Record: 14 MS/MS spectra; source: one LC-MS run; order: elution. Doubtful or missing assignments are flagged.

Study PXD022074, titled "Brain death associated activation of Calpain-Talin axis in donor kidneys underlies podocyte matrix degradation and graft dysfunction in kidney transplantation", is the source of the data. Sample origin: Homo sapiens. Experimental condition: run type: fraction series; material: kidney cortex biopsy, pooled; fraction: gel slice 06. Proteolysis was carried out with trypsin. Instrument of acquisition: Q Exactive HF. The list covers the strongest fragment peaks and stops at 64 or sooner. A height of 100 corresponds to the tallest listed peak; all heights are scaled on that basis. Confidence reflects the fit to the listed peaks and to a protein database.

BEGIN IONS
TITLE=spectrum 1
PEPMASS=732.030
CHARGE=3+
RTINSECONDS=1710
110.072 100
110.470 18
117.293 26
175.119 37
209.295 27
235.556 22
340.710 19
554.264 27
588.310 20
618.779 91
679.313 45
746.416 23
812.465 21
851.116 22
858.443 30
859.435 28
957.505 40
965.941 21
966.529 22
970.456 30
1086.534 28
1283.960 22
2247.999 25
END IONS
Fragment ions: 175.119 [y1], 858.443 [y7], 957.505 [y8], 1086.534 [y9], 970.456 [b8], 554.264 [b9++], 618.779 [b10++], 965.941 [b16-NH3++], 110.072 [Imm-H]
Putative IDs:
#1 AQREVEEQHEVNEQLQAR picked at isotope +1 (0.90)
Chemical formula: C89H145N31O34; Taxon: Homo sapiens

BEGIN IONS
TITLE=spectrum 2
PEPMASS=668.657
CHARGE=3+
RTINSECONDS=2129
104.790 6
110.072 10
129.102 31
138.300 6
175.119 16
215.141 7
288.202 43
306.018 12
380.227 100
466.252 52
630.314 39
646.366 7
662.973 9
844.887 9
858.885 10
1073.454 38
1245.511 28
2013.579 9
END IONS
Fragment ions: 175.119 [y1], 288.202 [y2], 380.227 [y6++], 466.252 [y8++], 630.314 [y16+++], 1073.454 [b9], 1245.511 [b11], 858.885 [b15++], 662.973 [precursor-NH3+++]
Putative IDs:
#1 DRELGQC[Carbamidomethyl]VN[Deamidated]GDSRVELR (0.90)
Chemical formula: C79H134N28O31S; Taxon: Homo sapiens

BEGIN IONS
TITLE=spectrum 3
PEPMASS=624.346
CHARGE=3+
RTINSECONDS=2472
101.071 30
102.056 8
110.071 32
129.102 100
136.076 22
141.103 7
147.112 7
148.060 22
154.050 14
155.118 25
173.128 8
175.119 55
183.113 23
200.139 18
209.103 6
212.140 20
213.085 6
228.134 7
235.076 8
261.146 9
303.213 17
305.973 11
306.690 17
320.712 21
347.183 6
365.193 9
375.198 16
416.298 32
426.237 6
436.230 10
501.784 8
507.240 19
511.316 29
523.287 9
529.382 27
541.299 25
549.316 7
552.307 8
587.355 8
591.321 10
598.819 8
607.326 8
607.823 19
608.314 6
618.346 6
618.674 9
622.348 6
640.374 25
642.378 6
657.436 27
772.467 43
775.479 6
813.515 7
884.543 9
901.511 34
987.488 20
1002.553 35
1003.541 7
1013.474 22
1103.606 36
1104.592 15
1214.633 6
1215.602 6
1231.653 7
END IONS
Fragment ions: 175.119 [y1], 303.213 [y2], 416.298 [y3], 529.382 [y4], 657.436 [y5], 772.467 [y6], 901.511 [y7], 1002.553 [y8], 501.784 [y8++], 1103.606 [y9], 552.307 [y9++], 183.113 [b2], 541.299 [b5], 200.139 [y3-NH3++], 320.712 [y5-NH3++], 1214.633 [y10-NH3], 607.326 [y10-H2O++], 607.823 [y10-NH3++], 523.287 [b5-H2O], 426.237 [b8-H2O++], 155.118 [a2], 618.346 [precursor-H2O+++], 618.674 [precursor-NH3+++], 228.134 [VQ internal], 101.071 [Imm-Q], 102.056 [Imm-E]
Putative IDs:
#1 [Delta:H(2)C(2)]-VGKETVQTTEDQILKR (0.90)
Taxon: Homo sapiens

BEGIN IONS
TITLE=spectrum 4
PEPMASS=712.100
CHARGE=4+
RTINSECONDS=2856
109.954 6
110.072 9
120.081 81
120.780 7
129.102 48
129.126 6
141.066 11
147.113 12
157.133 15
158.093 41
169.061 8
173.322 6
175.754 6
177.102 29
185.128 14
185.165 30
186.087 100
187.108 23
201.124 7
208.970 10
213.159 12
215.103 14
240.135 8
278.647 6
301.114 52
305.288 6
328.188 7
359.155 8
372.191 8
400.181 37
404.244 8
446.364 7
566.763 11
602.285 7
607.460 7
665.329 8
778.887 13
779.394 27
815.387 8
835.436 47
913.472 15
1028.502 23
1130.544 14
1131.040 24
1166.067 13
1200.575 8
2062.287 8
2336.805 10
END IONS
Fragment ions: 147.113 [y1], 404.244 [y3], 1200.575 [y10], 778.887 [y13++], 835.436 [y14++], 913.472 [y16++], 1028.502 [y18++], 1130.544 [y20++], 1166.067 [y21++], 665.329 [y24++++], 186.087 [b2], 301.114 [b3], 400.181 [b4], 129.102 [y1-H2O], 169.061 [b2-NH3], 158.093 [a2], 157.133 [IA-CO internal], 185.128 [IA internal], 185.165 [VI-CO internal], 187.108 [DV-CO internal], 213.159 [VI internal], 215.103 [DV internal], 328.188 [DVI internal], 110.072 [Imm-H], 120.081 [Imm-F], 779.394 [y13++ iso1], 1131.040 [y20++ iso1]
Putative IDs:
#1 NADVIAGFDDGVIVEKGNHDELMKEK picked at isotope +2 (0.90)
Chemical formula: C122H195N33O43S; Taxon: Homo sapiens

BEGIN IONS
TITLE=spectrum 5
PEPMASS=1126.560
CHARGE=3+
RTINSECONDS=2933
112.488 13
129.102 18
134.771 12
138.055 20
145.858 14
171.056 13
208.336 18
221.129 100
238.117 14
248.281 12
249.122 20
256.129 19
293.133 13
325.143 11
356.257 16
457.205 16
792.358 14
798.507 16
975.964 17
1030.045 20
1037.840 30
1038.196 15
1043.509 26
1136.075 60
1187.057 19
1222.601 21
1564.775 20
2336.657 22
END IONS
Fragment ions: 792.358 [y7], 1030.045 [y18++], 1136.075 [y20++], 1564.775 [y29++], 1043.509 [y29+++], 249.122 [b2], 129.102 [y1-H2O], 221.129 [a2], 238.117 [PSA-H2O internal], 256.129 [PSA internal], 457.205 [PSASN internal]
Putative IDs:
#1 TFPSASNTQATPDLLKGQQELTQQTNEETAK picked at isotope +1 (0.60)

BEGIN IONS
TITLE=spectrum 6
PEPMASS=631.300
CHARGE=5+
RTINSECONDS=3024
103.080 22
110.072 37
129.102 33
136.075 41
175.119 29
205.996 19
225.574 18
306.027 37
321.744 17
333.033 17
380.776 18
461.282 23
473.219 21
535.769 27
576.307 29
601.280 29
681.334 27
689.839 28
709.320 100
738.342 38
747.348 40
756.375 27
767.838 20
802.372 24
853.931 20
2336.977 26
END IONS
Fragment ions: 175.119 [y1], 461.282 [y4], 576.307 [y5], 535.769 [y9++], 601.280 [y10++], 709.320 [y12++], 473.219 [y12+++], 689.839 [b11++], 747.348 [b12++], 681.334 [b11-NH3++], 738.342 [b12-H2O++], 802.372 [b13-H2O++], 110.072 [Imm-H]
Putative IDs:
#1 EQHQTEIRDLQDQLSEMHDELDSAKR picked at isotope +1 (0.85)
Chemical formula: C128H207N41O50S; Taxon: Homo sapiens

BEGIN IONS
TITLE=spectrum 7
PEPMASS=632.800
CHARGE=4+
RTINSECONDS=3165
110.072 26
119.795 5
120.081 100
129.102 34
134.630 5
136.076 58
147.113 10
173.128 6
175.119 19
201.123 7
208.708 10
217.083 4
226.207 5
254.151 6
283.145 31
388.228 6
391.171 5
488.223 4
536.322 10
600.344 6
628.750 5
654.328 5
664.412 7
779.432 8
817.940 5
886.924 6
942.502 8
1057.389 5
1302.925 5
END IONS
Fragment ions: 175.119 [y1], 536.322 [y4], 664.412 [y5], 779.432 [y6], 942.502 [y7], 886.924 [y15++], 488.223 [b8-H2O++], 283.145 [a2], 217.083 [TD internal], 110.072 [Imm-H], 120.081 [Imm-F], 136.076 [Imm-Y]
Putative IDs:
#1 FYTDVEHTGATSEFYDKFTIR picked at isotope +1 (0.90)
Chemical formula: C116H163N27O37; Taxon: Homo sapiens

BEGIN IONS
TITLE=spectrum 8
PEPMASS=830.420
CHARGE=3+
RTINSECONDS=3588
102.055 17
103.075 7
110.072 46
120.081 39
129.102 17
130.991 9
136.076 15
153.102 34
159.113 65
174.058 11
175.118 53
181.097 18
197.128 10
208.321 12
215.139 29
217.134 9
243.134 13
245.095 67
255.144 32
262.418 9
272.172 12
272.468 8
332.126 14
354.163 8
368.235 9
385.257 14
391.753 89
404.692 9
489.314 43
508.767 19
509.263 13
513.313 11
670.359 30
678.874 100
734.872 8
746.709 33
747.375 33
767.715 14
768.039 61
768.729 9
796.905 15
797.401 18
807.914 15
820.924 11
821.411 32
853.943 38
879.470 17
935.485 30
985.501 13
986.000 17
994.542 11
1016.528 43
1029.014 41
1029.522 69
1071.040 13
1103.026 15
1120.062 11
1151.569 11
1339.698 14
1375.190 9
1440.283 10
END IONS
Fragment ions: 175.118 [y1], 489.314 [y4], 879.470 [y7], 1016.528 [y8], 508.767 [y8++], 747.375 [y12++], 796.905 [y13++], 985.501 [y16++], 1029.014 [y17++], 767.715 [y19+++], 385.257 [y3-NH3], 159.113 [a2], 332.126 [PM[Oxidation]S internal], 110.072 [Imm-H], 120.081 [Imm-F], 136.076 [Imm-Y], 797.401 [y13++ iso1], 986.000 [y16++ iso1], 1029.522 [y17++ iso1]
Putative IDs:
#1 SVPM[Oxidation]STYLVC[Carbamidomethyl]FAVHQFDSVKR picked at isotope +2 (0.80)
#2 SVP[Oxidation]MSTYLVC[Carbamidomethyl]FAVHQFDSVKR picked at isotope +2 (0.10)
The site of the modification is ambiguous.
Taxon: Homo sapiens

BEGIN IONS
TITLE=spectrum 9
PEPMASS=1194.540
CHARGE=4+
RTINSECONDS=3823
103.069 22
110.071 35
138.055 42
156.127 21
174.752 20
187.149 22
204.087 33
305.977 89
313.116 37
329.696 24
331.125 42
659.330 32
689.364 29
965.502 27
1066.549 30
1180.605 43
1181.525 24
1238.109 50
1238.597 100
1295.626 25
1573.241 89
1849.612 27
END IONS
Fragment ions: 689.364 [y6], 965.502 [y8], 1066.549 [y9], 1180.605 [y10], 659.330 [y11++], 1238.109 [y21++], 1295.626 [y22++], 331.125 [b3], 313.116 [b3-H2O], 110.071 [Imm-H]
Putative IDs:
#1 ENSIWDEKYDAVDMQDMNN[Deamidated]PLSHYWISSSHNTYLTGDQLR picked at isotope +1 (0.30)
#2 ENSIWDEKYDAVDMQDMNNPLSHYWISSSHNTYLTGDQLR picked at isotope +2 (0.25)
Deamidation and a 13C precursor both add about 1 Da.

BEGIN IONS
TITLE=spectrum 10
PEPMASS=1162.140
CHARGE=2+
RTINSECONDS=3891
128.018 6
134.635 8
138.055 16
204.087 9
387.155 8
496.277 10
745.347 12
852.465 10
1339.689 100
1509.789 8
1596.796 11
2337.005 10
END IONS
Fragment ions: 745.347 [y7], 1339.689 [y13], 1509.789 [y15], 1596.796 [y16], 496.277 [PPTVT internal]
Putative IDs:
#1 VLGELTISGLPPTVTVPEGDTAR picked at isotope +1 (0.60)

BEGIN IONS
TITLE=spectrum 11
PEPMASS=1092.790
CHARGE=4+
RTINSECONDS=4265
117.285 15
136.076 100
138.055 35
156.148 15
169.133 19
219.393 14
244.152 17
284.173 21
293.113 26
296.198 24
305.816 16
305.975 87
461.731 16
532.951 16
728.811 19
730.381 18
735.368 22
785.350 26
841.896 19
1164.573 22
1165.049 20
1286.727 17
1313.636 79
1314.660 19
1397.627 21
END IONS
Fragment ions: 284.173 [y2], 730.381 [y6], 1313.636 [y11], 1164.573 [y19++], 1397.627 [y23++], 296.198 [PVV internal], 136.076 [Imm-Y]
Putative IDs:
#1 GYYEQTGVGPLPVVLFN[Deamidated]GM[Oxidation]PFEREQLDPDELETITMHK picked at isotope +1 (0.35)
#2 GYYEQTGVGPLPVVLFNGM[Oxidation]PFEREQLDPDELETITMHK picked at isotope +2 (0.15)
Deamidation and a 13C precursor both add about 1 Da.

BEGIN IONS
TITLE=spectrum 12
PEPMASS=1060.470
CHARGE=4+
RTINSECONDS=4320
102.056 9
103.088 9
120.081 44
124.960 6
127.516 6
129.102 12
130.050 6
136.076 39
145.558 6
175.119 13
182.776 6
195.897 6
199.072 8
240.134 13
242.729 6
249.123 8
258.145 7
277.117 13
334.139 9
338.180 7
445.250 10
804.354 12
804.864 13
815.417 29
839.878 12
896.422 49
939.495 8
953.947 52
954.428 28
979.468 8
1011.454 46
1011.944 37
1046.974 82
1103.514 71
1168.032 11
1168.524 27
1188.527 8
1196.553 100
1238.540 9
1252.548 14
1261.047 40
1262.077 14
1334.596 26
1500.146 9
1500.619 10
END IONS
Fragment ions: 175.119 [y1], 445.250 [y4], 804.354 [y13++], 839.878 [y14++], 896.422 [y15++], 953.947 [y16++], 1011.454 [y17++], 1046.974 [y18++], 1103.514 [y19++], 1168.032 [y20++], 1196.553 [y21++], 1261.047 [y22++], 1334.596 [y23++], 1500.146 [y26++], 258.145 [b3], 815.417 [b8], 1252.548 [y22-NH3++], 240.134 [b3-H2O], 249.123 [EF-CO internal], 277.117 [EF internal], 334.139 [FEG internal], 102.056 [Imm-E], 120.081 [Imm-F], 136.076 [Imm-Y], 1168.524 [y20++ iso1]
Putative IDs:
#1 GSLVKDSQYEMDSEFEGELADDLAGFYRSEYMEGNVR picked at isotope +2 (0.80)
#2 GSLVKDSQ[Deamidated]YEMDSEFEGELADDLAGFYRSEYMEGNVR picked at isotope +1 (0.05)
Deamidation and a 13C precursor both add about 1 Da.
Taxon: Homo sapiens

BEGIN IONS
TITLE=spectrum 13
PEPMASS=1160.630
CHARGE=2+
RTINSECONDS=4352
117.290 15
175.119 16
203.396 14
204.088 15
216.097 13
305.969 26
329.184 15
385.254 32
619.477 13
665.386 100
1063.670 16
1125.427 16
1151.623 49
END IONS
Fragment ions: 175.119 [y1], 385.254 [y3], 665.386 [y11++], 216.097 [b2], 329.184 [b3], 1151.623 [precursor-NH3++]
Putative IDs:
#1 NTIYAALQDFAQVTLREPLR picked at isotope +1 (0.85)
Chemical formula: C104H167N29O31; Taxon: Homo sapiens

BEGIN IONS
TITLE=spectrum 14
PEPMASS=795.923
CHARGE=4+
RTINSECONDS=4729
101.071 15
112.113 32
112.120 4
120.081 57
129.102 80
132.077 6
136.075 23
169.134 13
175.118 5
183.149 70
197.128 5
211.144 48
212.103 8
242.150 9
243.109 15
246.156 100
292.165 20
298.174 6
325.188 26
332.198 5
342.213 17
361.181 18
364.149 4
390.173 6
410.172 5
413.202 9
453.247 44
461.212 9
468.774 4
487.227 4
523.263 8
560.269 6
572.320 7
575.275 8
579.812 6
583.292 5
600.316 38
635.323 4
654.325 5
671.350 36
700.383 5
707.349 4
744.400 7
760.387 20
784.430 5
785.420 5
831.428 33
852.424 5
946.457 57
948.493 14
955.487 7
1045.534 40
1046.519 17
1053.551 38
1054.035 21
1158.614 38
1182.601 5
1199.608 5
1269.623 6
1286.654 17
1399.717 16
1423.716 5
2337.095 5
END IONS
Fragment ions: 175.118 [y1], 246.156 [y2], 361.181 [y3], 575.275 [y5], 760.387 [y7], 831.428 [y8], 946.457 [y9], 1045.534 [y10], 523.263 [y10++], 1158.614 [y11], 579.812 [y11++], 1286.654 [y12], 700.383 [y13++], 955.487 [y17++], 1053.551 [y19++], 211.144 [b2], 325.188 [b3], 453.247 [b4], 600.316 [b5], 671.350 [b6], 784.430 [b7], 744.400 [b13++], 1269.623 [y12-NH3], 635.323 [y12-NH3++], 583.292 [b5-NH3], 654.325 [b6-NH3], 112.113 [a1], 183.149 [a2], 572.320 [a5], 169.134 [PV-CO internal], 197.128 [PV internal], 242.150 [LQ internal], 243.109 [NQ internal], 292.165 [YK internal], 298.174 [PVT internal], 332.198 [FAI internal], 364.149 [TDF internal], 410.172 [DFF internal], 413.202 [PVTD internal], 461.212 [ANQF internal], 560.269 [PVTDF internal], 101.071 [Imm-Q], 120.081 [Imm-F], 136.075 [Imm-Y]
Putative IDs:
#1 [Delta:H(2)C(2)]-LANQFAIYKPVTDFFLQLVDAGKVDDAR (0.90)
Taxon: Homo sapiens